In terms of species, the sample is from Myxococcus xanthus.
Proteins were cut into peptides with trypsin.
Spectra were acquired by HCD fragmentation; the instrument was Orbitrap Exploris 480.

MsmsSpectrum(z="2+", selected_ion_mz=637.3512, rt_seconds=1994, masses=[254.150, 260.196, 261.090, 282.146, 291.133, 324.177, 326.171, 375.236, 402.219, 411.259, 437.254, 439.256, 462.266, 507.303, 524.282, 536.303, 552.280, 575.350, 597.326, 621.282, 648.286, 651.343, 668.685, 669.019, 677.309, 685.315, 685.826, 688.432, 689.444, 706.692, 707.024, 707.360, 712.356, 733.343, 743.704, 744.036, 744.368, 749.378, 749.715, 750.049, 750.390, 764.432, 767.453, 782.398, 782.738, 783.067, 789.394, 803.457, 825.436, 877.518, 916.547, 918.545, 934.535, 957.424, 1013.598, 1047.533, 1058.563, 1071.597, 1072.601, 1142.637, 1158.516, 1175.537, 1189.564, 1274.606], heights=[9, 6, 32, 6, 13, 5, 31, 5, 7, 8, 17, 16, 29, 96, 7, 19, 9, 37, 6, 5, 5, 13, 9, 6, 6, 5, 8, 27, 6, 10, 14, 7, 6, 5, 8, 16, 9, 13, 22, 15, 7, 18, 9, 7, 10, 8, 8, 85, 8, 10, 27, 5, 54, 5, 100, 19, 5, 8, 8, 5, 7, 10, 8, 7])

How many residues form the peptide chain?
Length: 11 residues.

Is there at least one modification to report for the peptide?
The answer is no.

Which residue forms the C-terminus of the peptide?
R, that is, arginine.

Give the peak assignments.
y3 +LSR 375.236, y4 +S 462.266, y5 +L 575.350, y6 +I 688.432, y7 +D 803.457, y8 +L 916.547, y9 +P 1013.598, y9^2+ 507.303, y10 +E 1142.637, b2 +ME 261.090, internal-PLD 326.171, internal-PLDI 439.256

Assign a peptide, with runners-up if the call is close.
MEPLDILSLSR (90%)

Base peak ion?
Peak at m/z 1013.598, assigned y9: the last 9 residues (PLDILSLSR), charge 1+.

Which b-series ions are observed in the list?
b2.

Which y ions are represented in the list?
y3, y4, y5, y6, y7, y8, y9 and y10.

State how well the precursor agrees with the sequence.
The calculated m/z equals 637.3447; accordingly, the error equals +10.3 ppm.